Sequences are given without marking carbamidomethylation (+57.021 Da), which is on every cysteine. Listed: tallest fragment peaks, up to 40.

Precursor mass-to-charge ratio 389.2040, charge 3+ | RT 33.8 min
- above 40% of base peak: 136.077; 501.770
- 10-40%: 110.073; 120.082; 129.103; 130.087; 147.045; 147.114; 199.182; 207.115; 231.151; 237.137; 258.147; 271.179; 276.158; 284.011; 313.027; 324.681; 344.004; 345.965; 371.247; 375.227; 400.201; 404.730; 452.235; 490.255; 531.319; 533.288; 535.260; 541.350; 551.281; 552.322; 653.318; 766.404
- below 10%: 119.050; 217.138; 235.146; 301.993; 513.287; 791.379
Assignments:
110.073,Imm-H
129.103,y1-H2O+
130.087,y1-NH3+
136.077,Imm-Y
147.114,y1+
235.146,a2+
237.137,internal VH
258.147,y2-H2O+
276.158,y2+
375.227,y3+
400.201,b3+
452.235,y7++
490.255,y4+
501.770,y8++
513.287,b4+
653.318,y5+
766.404,y6+
791.379,b6+
Sequences that fit:
- YVHIYDVEK - 99%
Modifications: none; Chemical formula: C55H80N12O16; Precursor mass error: +7.4 ppm; Explained intensity: 56%; Bonds covered: 8 of 8; Protein match: Kelch-like protein 22 (KLHL22, Q53GT1); Residues: 562-570; Species: Homo sapiens; Observed mass: 1164.590 Da; Residues the ladder does not order: none

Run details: Sample from Homo sapiens. Method used for fragmentation: HCD.